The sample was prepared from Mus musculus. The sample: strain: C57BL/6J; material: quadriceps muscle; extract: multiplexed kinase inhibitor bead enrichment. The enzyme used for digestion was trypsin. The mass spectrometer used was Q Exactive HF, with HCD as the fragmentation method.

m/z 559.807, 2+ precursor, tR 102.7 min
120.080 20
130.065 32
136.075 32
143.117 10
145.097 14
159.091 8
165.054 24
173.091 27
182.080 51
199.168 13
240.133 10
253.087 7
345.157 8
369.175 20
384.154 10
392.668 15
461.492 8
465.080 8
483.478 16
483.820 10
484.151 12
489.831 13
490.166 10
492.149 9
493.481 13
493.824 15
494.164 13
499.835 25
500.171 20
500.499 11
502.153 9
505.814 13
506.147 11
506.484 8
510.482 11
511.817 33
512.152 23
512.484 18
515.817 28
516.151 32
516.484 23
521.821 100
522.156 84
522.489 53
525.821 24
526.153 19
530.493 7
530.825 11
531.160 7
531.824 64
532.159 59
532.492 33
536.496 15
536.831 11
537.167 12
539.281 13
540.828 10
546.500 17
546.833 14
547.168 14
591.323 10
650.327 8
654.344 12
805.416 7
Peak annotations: Imm-Y at 136.08; a2 at 145.10; b2 at 173.09; y1 at 182.08; b7 at 654.34
Shortlist: {"TALPAAELGLY": "low"}